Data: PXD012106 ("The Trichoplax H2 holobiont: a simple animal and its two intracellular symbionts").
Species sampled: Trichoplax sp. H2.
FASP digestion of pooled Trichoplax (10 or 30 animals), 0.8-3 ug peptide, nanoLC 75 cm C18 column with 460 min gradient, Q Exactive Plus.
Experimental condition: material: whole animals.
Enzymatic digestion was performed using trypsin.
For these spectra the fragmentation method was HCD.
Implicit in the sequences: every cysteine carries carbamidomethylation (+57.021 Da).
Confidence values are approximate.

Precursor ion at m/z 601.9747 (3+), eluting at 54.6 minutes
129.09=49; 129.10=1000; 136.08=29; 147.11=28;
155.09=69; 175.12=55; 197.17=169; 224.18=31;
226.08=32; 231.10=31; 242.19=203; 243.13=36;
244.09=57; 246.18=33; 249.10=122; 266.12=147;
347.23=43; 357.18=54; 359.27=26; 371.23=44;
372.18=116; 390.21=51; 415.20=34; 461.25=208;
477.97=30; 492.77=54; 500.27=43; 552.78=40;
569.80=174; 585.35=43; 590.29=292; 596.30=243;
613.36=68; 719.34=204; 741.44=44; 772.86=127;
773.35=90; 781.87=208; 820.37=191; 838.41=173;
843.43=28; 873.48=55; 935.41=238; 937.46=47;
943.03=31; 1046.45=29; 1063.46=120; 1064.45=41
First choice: KLEELKQDTEEANTR (prob. 99%)
Error: +0.7 ppm; Cleavages seen: 13 of 14; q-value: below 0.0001; Protein: Tropomyosin (TRIADDRAFT_51860, B3RL32); Position in protein: 10-24; Precursor neutral mass: 1802.902 Da; Order not fixed by the main ion series: N13-T14
Peak annotations: 175.12 [y1], 224.18 [b2-H2O], 231.10 [internal TE], 242.19 [b2], 243.13 [internal LE], 244.09 [internal QD], 371.23 [b3], 372.18 [internal LEE], 390.21 [y3], 461.25 [y4], 492.77 [b8²⁺], 500.27 [b4], 590.29 [y5], 596.30 [parent-NH3³⁺], 613.36 [b5], 719.34 [y6], 741.44 [b6], 772.86 [y13-H2O²⁺], 773.35 [y13-NH3²⁺], 781.87 [y13²⁺], 820.37 [y7], 838.41 [y14²⁺], 935.41 [y8], 1046.45 [y9-NH3], 1063.46 [y9]